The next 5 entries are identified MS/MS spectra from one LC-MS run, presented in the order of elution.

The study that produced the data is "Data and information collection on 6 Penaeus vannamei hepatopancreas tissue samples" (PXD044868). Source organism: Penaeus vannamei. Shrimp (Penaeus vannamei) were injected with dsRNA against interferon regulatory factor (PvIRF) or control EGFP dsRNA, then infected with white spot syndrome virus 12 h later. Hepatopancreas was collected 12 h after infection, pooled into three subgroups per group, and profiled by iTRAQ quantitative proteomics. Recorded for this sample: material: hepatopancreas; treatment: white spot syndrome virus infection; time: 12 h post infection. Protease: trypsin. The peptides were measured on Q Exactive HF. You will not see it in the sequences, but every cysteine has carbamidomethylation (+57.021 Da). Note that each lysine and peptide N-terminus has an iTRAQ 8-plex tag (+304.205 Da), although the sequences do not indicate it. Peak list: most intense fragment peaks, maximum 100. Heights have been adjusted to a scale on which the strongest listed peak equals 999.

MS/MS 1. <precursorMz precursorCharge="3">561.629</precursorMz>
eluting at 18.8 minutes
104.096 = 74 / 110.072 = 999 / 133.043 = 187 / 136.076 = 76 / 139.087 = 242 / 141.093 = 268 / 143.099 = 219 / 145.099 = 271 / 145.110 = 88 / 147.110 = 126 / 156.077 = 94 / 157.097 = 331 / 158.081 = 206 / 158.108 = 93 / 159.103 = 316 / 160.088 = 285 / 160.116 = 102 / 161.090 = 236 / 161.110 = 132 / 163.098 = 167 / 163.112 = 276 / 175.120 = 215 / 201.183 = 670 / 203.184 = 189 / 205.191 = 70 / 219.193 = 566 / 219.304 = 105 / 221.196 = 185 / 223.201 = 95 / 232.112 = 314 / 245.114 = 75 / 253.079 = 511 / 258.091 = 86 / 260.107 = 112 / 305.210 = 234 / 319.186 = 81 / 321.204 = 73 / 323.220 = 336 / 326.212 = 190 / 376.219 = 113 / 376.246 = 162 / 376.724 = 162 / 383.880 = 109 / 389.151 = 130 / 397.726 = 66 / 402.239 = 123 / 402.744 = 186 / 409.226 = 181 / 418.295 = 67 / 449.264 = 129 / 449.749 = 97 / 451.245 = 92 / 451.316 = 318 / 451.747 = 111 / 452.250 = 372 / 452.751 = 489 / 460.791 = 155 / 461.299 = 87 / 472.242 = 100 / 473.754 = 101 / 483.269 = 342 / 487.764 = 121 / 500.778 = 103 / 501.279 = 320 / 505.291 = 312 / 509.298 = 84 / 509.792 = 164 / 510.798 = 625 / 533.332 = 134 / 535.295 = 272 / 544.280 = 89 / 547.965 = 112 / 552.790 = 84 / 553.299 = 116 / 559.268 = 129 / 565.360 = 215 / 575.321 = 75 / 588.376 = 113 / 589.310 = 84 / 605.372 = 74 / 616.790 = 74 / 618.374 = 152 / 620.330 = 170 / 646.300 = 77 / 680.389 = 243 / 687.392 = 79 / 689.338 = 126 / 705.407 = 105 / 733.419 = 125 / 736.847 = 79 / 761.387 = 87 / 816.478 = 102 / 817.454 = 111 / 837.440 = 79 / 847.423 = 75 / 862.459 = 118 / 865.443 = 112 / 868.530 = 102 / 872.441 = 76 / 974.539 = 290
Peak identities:
m/z 110.072: immonium H
m/z 451.316: y1
m/z 505.291: b2
m/z 680.389: y3
m/z 305.210: whole tag
m/z 565.360: y2
m/z 133.043: immonium C(cam)
m/z 409.226: y4++
m/z 376.246: b1
m/z 618.374: b3
m/z 559.268: b7++
m/z 865.443: b5
m/z 817.454: y4
m/z 705.407: b4
m/z 589.310: y7++
m/z 837.440: a5
m/z 687.392: b4-H2O
m/z 847.423: b5-H2O
Match: AEISCHDNK isolated at M+1
Confidence: confident
Mods: only the fixed ones; Calculated mass: 1680.8715 Da; Source protein: Putative filamin-A isoform X4 (C7M84_021889, A0A3R7Q393); Location: 178-186

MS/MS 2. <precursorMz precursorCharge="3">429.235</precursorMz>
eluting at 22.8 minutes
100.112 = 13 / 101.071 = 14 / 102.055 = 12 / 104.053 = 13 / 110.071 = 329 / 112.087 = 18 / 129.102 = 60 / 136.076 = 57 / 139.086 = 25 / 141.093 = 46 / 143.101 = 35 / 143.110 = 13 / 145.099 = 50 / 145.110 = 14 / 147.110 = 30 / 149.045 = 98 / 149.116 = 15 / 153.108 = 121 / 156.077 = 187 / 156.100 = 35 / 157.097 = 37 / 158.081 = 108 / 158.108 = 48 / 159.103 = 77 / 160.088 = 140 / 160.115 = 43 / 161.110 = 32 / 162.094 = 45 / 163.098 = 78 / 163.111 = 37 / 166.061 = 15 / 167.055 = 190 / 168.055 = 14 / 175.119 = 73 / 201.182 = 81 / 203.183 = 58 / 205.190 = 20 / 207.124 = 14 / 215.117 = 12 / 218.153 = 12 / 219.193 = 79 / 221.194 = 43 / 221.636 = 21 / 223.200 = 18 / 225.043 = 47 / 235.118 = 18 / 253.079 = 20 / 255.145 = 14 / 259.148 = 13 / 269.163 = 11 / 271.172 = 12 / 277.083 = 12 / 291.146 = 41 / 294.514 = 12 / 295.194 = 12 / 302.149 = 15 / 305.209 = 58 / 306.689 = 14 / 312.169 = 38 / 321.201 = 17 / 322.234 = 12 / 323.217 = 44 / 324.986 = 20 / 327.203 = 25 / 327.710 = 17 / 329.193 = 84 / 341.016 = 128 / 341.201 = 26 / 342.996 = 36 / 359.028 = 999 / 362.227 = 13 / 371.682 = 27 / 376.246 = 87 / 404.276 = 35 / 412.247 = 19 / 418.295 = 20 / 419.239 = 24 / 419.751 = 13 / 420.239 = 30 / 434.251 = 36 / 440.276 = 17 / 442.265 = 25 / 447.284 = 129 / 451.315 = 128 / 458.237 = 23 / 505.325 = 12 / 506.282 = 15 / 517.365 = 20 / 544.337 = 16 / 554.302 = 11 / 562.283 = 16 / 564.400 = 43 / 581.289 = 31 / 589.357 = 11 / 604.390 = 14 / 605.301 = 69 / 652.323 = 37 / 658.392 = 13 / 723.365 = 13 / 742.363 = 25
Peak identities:
m/z 110.071: immonium H
m/z 447.284: b2
m/z 376.246: b1
m/z 329.193: y3
m/z 175.119: y1
m/z 605.301: y5
m/z 305.209: whole tag
m/z 312.169: y3-NH3
m/z 371.682: y6++
m/z 341.201: b4++
m/z 742.363: y6
m/z 458.237: y4
m/z 112.087: immonium R-NH3
m/z 544.337: b3
m/z 215.117: y2-NH3
m/z 102.055: immonium E
Match: AAPHFEPGR
Confidence: fairly confident
Mods: only the fixed ones; Calculated mass: 1284.6882 Da; Source protein: Exosome complex component RRP45 (C7M84_012188, A0A423SZA4); Location: 86-94

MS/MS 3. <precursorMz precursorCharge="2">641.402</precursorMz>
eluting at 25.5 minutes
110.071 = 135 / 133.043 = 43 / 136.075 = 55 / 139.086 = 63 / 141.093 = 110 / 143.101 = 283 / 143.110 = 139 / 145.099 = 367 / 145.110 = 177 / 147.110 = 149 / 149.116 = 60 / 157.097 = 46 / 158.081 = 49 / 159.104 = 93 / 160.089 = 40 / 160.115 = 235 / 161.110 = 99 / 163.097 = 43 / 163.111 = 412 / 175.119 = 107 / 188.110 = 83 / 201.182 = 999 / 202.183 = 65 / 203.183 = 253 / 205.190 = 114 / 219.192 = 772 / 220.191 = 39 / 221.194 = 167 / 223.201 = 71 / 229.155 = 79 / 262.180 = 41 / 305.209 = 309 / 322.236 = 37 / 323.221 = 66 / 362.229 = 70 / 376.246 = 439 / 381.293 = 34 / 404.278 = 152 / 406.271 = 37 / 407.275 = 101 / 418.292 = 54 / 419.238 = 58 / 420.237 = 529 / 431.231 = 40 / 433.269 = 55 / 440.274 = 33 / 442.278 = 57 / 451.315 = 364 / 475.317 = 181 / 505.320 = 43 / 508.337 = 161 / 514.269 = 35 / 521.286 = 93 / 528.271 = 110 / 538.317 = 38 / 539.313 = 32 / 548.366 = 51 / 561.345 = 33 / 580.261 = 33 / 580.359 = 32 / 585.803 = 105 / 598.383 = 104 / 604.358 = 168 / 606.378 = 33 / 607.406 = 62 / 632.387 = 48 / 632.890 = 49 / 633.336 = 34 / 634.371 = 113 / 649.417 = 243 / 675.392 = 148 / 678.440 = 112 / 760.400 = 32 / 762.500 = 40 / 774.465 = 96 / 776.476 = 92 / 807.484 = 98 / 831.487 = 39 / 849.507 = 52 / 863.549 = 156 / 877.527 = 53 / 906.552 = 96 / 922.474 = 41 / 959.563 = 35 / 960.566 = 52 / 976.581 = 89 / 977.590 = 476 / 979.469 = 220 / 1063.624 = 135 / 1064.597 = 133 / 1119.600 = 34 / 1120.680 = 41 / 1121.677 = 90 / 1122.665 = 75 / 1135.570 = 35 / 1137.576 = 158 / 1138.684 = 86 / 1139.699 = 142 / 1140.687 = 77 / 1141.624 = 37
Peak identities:
m/z 376.246: b1
m/z 451.315: y1
m/z 305.209: whole tag
m/z 475.317: b2
m/z 604.358: b3
m/z 508.337: y2
m/z 675.392: b4
m/z 678.440: y4
m/z 807.484: y5
m/z 906.552: y6
m/z 774.465: b5
m/z 607.406: y3
m/z 632.890: parent-NH3++
m/z 632.387: parent-H2O++
m/z 831.487: b6
Match: AVEAVGK
Confidence: confident
Mods: only the fixed ones; Calculated mass: 1280.7914 Da; Source protein: Flotillin-2 (C7M84_004155, A0A159YJS1); Location: 329-335

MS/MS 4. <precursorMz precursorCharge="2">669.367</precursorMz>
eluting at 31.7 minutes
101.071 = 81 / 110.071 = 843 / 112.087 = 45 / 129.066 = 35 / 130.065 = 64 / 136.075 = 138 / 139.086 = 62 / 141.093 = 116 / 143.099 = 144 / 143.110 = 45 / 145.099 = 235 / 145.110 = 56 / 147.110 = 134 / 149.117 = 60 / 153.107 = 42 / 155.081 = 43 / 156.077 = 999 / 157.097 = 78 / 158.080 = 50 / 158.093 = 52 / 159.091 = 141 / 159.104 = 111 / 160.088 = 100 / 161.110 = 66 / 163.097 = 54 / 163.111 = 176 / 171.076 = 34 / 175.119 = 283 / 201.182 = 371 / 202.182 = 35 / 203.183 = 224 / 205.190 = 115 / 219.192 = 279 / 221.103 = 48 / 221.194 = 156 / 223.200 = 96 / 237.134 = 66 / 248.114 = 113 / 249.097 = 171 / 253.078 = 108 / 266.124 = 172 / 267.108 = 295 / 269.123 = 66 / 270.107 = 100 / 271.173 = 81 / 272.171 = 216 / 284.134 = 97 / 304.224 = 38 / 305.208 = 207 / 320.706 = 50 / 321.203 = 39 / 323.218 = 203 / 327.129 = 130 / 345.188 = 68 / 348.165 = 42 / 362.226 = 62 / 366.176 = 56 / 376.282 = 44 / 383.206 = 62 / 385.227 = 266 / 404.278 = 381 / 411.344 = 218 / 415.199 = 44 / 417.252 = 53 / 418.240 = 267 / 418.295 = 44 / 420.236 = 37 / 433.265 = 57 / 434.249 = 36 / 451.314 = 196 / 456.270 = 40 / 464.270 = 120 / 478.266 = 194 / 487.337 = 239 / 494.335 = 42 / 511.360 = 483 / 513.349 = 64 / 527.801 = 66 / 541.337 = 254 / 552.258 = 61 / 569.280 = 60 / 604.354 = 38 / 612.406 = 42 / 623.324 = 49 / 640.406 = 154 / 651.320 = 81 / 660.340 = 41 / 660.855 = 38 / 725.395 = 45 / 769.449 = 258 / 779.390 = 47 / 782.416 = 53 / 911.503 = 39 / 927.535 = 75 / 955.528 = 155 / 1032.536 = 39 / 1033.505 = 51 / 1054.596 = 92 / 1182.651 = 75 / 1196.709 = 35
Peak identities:
m/z 156.077: y1
m/z 110.071: immonium H
m/z 404.278: b1
m/z 267.108: y2-NH3
m/z 385.227: b4++
m/z 769.449: b4
m/z 541.337: b2
m/z 478.266: b5++
m/z 266.124: y2-H2O
m/z 955.528: b5
m/z 640.406: b3
m/z 159.091: immonium W
m/z 284.134: y2
m/z 1054.596: b6
m/z 101.071: immonium Q
m/z 1182.651: b7
m/z 927.535: a5
m/z 527.801: b6++
m/z 513.349: a2
m/z 383.206: y3
m/z 552.258: y4-NH3
m/z 569.280: y4
m/z 366.176: y3-NH3
m/z 415.199: int VEW
m/z 376.282: a1
m/z 612.406: a3
m/z 660.855: parent-NH3++
Match: VHVEWVQH
Confidence: confident
Mods: only the fixed ones; Calculated mass: 1336.7195 Da; Source protein: Adenylyl cyclase-associated protein (C7M84_004819, A0A3R7PMB6); Location: 231-238

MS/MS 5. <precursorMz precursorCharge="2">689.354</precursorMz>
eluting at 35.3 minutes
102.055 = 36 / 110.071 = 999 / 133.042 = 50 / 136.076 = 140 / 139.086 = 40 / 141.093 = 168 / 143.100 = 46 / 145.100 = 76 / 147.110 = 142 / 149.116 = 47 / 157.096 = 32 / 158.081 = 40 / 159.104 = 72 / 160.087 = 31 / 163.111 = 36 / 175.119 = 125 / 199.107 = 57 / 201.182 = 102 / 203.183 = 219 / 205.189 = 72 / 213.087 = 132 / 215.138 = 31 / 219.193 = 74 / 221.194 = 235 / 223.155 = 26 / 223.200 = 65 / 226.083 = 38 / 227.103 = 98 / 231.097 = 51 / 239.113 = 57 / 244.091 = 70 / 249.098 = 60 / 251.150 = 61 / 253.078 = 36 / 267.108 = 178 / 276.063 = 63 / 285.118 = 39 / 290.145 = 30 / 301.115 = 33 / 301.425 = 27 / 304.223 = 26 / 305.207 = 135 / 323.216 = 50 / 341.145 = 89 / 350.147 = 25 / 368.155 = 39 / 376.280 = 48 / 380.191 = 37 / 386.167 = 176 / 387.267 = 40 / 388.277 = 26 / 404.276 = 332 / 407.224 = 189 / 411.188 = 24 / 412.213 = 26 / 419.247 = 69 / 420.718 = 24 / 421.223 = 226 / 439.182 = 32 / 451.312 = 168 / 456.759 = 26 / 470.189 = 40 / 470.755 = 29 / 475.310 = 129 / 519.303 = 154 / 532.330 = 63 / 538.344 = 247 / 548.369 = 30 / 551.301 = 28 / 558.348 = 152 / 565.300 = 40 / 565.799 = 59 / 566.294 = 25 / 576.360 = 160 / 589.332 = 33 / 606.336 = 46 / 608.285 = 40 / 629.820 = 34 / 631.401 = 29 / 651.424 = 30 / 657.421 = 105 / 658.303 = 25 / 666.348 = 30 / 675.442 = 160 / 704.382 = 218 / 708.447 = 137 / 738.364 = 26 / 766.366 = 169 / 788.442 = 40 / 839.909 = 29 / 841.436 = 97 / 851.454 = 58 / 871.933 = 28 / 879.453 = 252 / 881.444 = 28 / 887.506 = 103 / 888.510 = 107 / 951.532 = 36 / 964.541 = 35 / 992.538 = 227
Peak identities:
m/z 110.071: immonium H
m/z 404.276: b1
m/z 879.453: b5
m/z 992.538: b6
m/z 386.167: y3
m/z 766.366: b4
m/z 519.303: b2
m/z 851.454: a5
m/z 231.097: y2-H2O
m/z 133.042: immonium C(cam)
m/z 376.280: a1
m/z 606.336: b3
m/z 565.300: b7++
m/z 368.155: y3-H2O
m/z 380.191: int LHE
m/z 102.055: y1-H2O
m/z 964.541: a6
m/z 629.820: b8++
Match: VDSCLLHET
Confidence: confident
Mods: only the fixed ones; Calculated mass: 1376.6913 Da